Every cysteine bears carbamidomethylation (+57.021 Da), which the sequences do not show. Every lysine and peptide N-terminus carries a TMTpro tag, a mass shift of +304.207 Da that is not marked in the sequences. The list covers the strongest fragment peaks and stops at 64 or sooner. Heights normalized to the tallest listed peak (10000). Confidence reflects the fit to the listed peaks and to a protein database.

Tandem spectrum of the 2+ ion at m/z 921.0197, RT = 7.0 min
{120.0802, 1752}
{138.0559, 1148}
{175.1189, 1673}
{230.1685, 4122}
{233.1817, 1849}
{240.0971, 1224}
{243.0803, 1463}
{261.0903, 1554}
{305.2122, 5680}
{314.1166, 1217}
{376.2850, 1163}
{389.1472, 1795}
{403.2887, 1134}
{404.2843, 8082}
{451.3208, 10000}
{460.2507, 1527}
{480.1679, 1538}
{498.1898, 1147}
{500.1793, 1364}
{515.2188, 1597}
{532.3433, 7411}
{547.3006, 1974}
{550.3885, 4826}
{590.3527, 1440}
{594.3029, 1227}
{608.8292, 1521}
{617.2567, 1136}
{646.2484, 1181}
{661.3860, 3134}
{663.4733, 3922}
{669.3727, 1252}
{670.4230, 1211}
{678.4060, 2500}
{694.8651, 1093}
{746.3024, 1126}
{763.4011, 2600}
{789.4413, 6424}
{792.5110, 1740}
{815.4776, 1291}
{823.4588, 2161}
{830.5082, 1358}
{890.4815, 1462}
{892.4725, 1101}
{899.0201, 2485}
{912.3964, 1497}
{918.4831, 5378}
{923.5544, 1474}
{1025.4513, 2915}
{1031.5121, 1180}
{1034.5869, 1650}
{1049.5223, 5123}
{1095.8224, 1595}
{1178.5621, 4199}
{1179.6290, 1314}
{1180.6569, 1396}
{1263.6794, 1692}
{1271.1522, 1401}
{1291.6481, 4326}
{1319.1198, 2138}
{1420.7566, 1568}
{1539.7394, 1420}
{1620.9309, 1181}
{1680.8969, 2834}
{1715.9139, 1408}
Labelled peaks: 243.0803: internal-EM-H2O; 261.0903: internal-EM; 305.2122: intact tag; 376.2850: a1; 389.1472: internal-QEM; 404.2843: b1; 451.3208: y1; 532.3433: b2; 550.3885: y2; 661.3860: b3; 663.4733: y3; 789.4413: b4; 792.5110: y4; 918.4831: b5; 923.5544: y5; 1031.5121: b6-H2O; 1034.5869: y6-H2O; 1049.5223: b6; 1178.5621: b7; 1180.6569: y7; 1291.6481: b8
Call: VQEQEMELVK (99%)
Modified residues: only the fixed ones
Molecular formula: C68[13C]14H139N15[15N]4O25S
Calculated mass: 1840.0261 Da
Precursor mass error: -0.7 ppm
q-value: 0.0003
Protein: Echinoderm microtubule-associated protein-like 3 (EML3, Q32P44)
Position in protein: 25-34
Order not shown by the fragments: none

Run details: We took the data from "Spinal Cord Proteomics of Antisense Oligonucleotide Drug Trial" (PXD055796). Sample source (organism): Homo sapiens. Conditions of this sample: run type: fraction series; material: spinal cord tissue; extract: high-pH reversed-phase peptide fraction; fraction: 62. Protease used: trypsin. The peptide ions were fragmented by HCD; the mass spectrometer was Orbitrap Astral.